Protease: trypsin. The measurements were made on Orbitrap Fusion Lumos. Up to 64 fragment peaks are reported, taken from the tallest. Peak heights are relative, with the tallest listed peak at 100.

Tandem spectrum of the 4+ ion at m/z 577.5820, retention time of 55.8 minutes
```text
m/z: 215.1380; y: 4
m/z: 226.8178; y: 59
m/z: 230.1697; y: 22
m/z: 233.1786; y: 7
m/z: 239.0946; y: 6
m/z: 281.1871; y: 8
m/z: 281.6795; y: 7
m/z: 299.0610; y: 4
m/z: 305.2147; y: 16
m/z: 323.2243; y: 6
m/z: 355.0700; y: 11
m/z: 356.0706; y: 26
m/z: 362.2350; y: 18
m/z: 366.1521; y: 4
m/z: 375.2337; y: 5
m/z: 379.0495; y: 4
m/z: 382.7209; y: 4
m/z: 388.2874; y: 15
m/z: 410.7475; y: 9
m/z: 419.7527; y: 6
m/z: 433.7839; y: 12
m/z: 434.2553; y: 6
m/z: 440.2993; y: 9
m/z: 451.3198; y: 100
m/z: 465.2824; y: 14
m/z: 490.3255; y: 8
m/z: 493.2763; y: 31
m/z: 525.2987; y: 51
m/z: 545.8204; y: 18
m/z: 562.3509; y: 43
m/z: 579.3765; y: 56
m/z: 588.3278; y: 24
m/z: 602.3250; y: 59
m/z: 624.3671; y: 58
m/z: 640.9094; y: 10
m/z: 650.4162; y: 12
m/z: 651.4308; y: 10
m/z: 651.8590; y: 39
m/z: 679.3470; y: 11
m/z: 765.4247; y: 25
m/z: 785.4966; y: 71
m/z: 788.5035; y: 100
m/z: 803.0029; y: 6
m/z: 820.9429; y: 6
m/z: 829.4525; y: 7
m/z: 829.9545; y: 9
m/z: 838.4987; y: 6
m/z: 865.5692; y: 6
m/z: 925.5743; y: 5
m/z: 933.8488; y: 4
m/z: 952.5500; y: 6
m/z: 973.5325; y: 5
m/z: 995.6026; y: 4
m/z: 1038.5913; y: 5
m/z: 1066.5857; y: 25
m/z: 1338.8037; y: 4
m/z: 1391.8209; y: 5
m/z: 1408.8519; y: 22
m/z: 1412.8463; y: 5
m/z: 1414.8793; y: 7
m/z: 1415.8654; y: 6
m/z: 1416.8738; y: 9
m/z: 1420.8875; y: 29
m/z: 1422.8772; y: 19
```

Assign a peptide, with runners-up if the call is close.
[+304.2071]-GYVLTNNHVINQAQK[+304.2071]
Est. probability: 0.99
Next best: none found

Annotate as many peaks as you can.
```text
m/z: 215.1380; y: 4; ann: int. LT
m/z: 226.8178; y: 59; ann: unassigned
m/z: 230.1697; y: 22; ann: unassigned
m/z: 233.1786; y: 7; ann: unassigned
m/z: 239.0946; y: 6; ann: unassigned
m/z: 281.1871; y: 8; ann: unassigned
m/z: 281.6795; y: 7; ann: y2-NH3^2
m/z: 299.0610; y: 4; ann: unassigned
m/z: 305.2147; y: 16; ann: intact tag
m/z: 323.2243; y: 6; ann: unassigned
m/z: 355.0700; y: 11; ann: unassigned
m/z: 356.0706; y: 26; ann: unassigned
m/z: 362.2350; y: 18; ann: b1
m/z: 366.1521; y: 4; ann: int. NNH
m/z: 375.2337; y: 5; ann: unassigned
m/z: 379.0495; y: 4; ann: unassigned
m/z: 382.7209; y: 4; ann: unassigned
m/z: 388.2874; y: 15; ann: unassigned
m/z: 410.7475; y: 9; ann: unassigned
m/z: 419.7527; y: 6; ann: unassigned
m/z: 433.7839; y: 12; ann: unassigned
m/z: 434.2553; y: 6; ann: unassigned
m/z: 440.2993; y: 9; ann: unassigned
m/z: 451.3198; y: 100; ann: y1
m/z: 465.2824; y: 14; ann: unassigned
m/z: 490.3255; y: 8; ann: unassigned
m/z: 493.2763; y: 31; ann: unassigned
m/z: 525.2987; y: 51; ann: b2
m/z: 545.8204; y: 18; ann: unassigned
m/z: 562.3509; y: 43; ann: y2-NH3
m/z: 579.3765; y: 56; ann: y2
m/z: 588.3278; y: 24; ann: unassigned
m/z: 602.3250; y: 59; ann: b8^2
m/z: 624.3671; y: 58; ann: b3
m/z: 640.9094; y: 10; ann: unassigned
m/z: 650.4162; y: 12; ann: y3
m/z: 651.4308; y: 10; ann: unassigned
m/z: 651.8590; y: 39; ann: b9^2
m/z: 679.3470; y: 11; ann: unassigned
m/z: 765.4247; y: 25; ann: b11^2
m/z: 785.4966; y: 71; ann: unassigned
m/z: 788.5035; y: 100; ann: unassigned
m/z: 803.0029; y: 6; ann: unassigned
m/z: 820.9429; y: 6; ann: b12-NH3^2
m/z: 829.4525; y: 7; ann: b12^2
m/z: 829.9545; y: 9; ann: b12^2 M+1
m/z: 838.4987; y: 6; ann: b5
m/z: 865.5692; y: 6; ann: unassigned
m/z: 925.5743; y: 5; ann: unassigned
m/z: 933.8488; y: 4; ann: unassigned
m/z: 952.5500; y: 6; ann: b6
m/z: 973.5325; y: 5; ann: y14^2
m/z: 995.6026; y: 4; ann: unassigned
m/z: 1038.5913; y: 5; ann: a7
m/z: 1066.5857; y: 25; ann: b7
m/z: 1338.8037; y: 4; ann: unassigned
m/z: 1391.8209; y: 5; ann: unassigned
m/z: 1408.8519; y: 22; ann: unassigned
m/z: 1412.8463; y: 5; ann: unassigned
m/z: 1414.8793; y: 7; ann: unassigned
m/z: 1415.8654; y: 6; ann: unassigned
m/z: 1416.8738; y: 9; ann: unassigned
m/z: 1420.8875; y: 29; ann: unassigned
m/z: 1422.8772; y: 19; ann: unassigned
```

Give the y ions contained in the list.
y1, y2, y3 and y14.